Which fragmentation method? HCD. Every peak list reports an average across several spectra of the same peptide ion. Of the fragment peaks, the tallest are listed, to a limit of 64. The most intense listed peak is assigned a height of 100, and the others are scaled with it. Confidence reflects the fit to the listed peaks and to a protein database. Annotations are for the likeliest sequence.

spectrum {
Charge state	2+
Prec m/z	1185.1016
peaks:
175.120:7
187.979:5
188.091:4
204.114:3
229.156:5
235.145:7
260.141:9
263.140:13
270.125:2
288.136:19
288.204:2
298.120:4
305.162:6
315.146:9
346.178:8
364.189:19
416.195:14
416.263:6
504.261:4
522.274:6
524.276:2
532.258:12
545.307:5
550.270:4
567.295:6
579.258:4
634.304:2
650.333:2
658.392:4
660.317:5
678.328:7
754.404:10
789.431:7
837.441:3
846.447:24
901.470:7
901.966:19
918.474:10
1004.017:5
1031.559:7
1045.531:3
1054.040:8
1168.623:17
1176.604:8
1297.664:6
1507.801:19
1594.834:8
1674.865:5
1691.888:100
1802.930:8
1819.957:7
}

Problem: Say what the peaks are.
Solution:
| m/z | ion |
|---|---|
| 175.120 | y1 |
| 235.145 | a2 |
| 260.141 | internal TW-CO |
| 263.140 | b2 |
| 270.125 | internal TW-H2O |
| 288.136 | internal TW |
| 288.204 | y2 |
| 315.146 | internal WQ |
| 346.178 | b3-H2O |
| 364.189 | b3 |
| 416.195 | internal TWQ |
| 416.263 | y3 |
| 522.274 | a4 |
| 524.276 | internal PSPLE |
| 532.258 | b4-H2O |
| 545.307 | y4 |
| 550.270 | b4 |
| 650.333 | a5 |
| 658.392 | y5 |
| 660.317 | b5-H2O |
| 678.328 | b5 |
| 754.404 | y12^2 |
| 789.431 | y6 |
| 837.441 | y14-H2O^2 |
| 846.447 | y14^2 |
| 901.966 | y15-NH3^2 |
| 918.474 | y7 |
| 1031.559 | y8 |
| 1045.531 | y17-NH3^2 |
| 1054.040 | y17^2 |
| 1168.623 | y9 |
| 1176.604 | p-NH3^2 |
| 1297.664 | y10 |
| 1507.801 | y12 |
| 1594.834 | y13 |
| 1674.865 | y14-NH3 |
| 1691.888 | y14 |
| 1802.930 | y15-NH3 |
| 1819.957 | y15 |

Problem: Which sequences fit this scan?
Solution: YVTWQPSPLEHIEMLEQLR, near certain, 99%

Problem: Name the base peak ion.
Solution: The peak at m/z 1691.888 is the ion y14, which here means the last 14 residues (PSPLEHIEMLEQLR), charge 1+.